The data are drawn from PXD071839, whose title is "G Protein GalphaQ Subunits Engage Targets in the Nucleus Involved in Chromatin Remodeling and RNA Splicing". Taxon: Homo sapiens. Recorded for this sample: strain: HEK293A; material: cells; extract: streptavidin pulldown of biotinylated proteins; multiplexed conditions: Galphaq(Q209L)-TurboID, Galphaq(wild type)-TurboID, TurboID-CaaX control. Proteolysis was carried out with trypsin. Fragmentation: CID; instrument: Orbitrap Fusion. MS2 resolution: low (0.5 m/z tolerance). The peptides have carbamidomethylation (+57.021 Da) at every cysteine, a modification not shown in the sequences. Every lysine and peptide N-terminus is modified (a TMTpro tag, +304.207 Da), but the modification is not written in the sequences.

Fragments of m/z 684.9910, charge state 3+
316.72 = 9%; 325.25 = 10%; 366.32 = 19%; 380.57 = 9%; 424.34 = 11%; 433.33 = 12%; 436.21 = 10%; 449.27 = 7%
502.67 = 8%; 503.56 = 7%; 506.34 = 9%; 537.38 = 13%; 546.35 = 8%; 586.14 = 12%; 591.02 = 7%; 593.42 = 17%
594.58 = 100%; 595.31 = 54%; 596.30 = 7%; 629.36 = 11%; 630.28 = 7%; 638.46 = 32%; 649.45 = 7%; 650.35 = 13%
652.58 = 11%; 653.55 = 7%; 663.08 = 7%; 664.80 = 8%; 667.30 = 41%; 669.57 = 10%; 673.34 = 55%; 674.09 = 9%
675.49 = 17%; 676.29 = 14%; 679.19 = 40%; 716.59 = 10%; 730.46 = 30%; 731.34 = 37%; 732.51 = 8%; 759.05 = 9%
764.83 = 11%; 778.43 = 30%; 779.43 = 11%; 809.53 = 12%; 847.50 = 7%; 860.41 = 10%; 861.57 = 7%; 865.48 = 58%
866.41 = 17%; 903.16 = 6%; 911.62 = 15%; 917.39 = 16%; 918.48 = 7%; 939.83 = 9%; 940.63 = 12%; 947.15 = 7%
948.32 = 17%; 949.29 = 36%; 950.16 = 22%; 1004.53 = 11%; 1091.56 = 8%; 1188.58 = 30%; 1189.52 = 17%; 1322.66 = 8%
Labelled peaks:
594.58,y6 or y12++
865.48,b7
679.19,prec-H2O+++
731.34,y7
638.46,y13++
778.43,b6
1188.58,y12
730.46,b13++
366.32,y7++
1189.52,y12 isotope
593.42,b4
866.41,b7 isotope
917.39,y9
911.62,b17++
650.35,b5
537.38,y5
809.53,b15++
1004.53,y10
779.43,b6 isotope
629.36,y13-H2O++
436.21,y4
860.41,y8
506.34,b3
939.83,b18++
759.05,b14++
732.51,y7 isotope
1091.56,y11
546.35,y11++
502.67,y10++
1322.66,b12
918.48,y9 isotope
847.50,b7-H2O
449.27,b2
Putative peptide: GSGSGQSPSSGQ(+0.98)HGTGFGR [almost certain, 98%]
Monoisotopic mass: 2051.9581 Da; Mass error: -3.4 ppm; Matched intensity: 58%; Backbone bonds with an ion: 16 of 18; Species: Homo sapiens; Neutral mass: 2051.951 Da; Order not fixed by the main ion series: G1-S2, G16-F17